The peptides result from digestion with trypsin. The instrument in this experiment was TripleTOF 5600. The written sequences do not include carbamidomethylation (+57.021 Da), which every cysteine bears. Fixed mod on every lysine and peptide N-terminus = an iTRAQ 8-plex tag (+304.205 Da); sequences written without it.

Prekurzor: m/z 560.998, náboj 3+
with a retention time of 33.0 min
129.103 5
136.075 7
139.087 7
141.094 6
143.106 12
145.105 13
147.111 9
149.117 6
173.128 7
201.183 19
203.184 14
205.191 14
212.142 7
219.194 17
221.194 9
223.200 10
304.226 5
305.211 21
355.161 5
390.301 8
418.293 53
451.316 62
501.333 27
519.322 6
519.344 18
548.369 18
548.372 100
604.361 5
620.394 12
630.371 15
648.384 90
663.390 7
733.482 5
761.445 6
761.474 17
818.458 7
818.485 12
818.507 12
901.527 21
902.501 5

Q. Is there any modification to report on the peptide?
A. Modifications to report: none.

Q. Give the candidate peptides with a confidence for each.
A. LTELGTVDPK (99%)

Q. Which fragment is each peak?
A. 548.372 -> y2, 648.384 -> b3, 451.316 -> y1, 418.293 -> b1, 501.333 -> b2-H2O, 305.211 -> intact tag, 901.527 -> b6-H2O, 519.344 -> b2, 761.474 -> b4, 630.371 -> b3-H2O, 818.485 -> b5, 620.394 -> a3, 390.301 -> a1, 663.390 -> y3

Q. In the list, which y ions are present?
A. y1, y2 and y3.

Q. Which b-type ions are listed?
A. b1, b2, b3, b4 and b5.